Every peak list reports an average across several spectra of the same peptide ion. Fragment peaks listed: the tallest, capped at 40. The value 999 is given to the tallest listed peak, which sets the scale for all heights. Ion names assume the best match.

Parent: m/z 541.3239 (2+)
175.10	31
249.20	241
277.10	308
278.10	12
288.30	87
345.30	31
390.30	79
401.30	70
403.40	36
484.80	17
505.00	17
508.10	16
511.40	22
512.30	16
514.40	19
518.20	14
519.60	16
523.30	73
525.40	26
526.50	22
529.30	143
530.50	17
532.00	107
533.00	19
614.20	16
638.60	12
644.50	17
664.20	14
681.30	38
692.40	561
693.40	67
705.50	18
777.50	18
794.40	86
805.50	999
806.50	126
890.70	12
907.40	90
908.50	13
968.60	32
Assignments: {"y6": 805.50, "y5": 692.40, "b2": 277.10, "a2": 249.20, "y4": 529.30, "y6 isotope": 806.50, "b7": 907.40, "y2": 288.30, "b6": 794.40, "b3": 390.30, "y3": 401.30, "y5 isotope": 693.40, "b5": 681.30, "y6++": 403.40, "y7": 968.60, "y1": 175.10, "a4": 525.40, "y4-H2O": 511.40, "b7 isotope": 908.50}
Candidate sequences:
- LYIYQLLR (prob. 99%)
Mods: none
Monoisotopic mass: 1080.6332 Da
Share of listed intensity explained: 86%
Bonds covered: 7 of 7
Protein: Protein kinase gsk3 (gsk3, Q10452)
Residues: 136-143
Taxon: Schizosaccharomyces pombe
Residues whose order the peaks leave open: none

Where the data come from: Species of origin: Schizosaccharomyces pombe. Peptide fragmentation: CID. Fragment tolerance: 0.5 m/z.